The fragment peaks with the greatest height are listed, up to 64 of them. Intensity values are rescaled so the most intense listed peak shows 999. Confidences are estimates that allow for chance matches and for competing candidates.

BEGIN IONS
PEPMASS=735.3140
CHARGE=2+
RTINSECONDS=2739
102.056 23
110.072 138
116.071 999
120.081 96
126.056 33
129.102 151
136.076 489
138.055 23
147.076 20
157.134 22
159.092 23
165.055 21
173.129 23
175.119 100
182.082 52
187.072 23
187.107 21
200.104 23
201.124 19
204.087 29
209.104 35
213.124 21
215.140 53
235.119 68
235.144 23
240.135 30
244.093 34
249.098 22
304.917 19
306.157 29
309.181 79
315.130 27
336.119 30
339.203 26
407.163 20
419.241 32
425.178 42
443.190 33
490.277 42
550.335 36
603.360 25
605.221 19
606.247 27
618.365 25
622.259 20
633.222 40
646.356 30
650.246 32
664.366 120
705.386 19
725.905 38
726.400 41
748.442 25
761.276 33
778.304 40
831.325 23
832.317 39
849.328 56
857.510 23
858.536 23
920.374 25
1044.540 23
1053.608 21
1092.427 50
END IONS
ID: ADENGYQAAGDYVP - confident, 99%
Molecular formula: C63H88N16O25
Calculated monoisotopic mass: 1468.6107 Da
Precursor error: +1.9 ppm
Matched intensity: 52%
Backbone bonds with an ion: 7 of 13
Taxon: Hermetia illucens
Order not shown by the fragments: A1-D2, E3-Y6, G10-D11
Peak labels: y1+ 116.071, Y immonium 136.076, y2+ 215.140, b11+ 1092.427, b7+ 778.304, b6-NH3+ 633.222, b8-NH3+ 832.317, internal EN 244.093, b7-NH3+ 761.276, b6+ 650.246, internal GDY 336.119, internal AAGD 315.130, b9+ 920.374, E immonium 102.056, internal QA 200.104, b2+ 187.072, b8-H2O+ 831.325

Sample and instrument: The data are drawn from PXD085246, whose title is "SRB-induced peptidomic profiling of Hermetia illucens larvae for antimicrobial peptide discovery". Taxon: Hermetia illucens. Sample details: material: whole larvae; time: fifth-instar larvae, 24 h after challenge; treatment: untreated control; extract: 8 M urea lysate, ultrafiltration filtrate (peptides). Sample preparation did not include digestion with a protease. Instrument and fragmentation method: Q Exactive HF-X, HCD.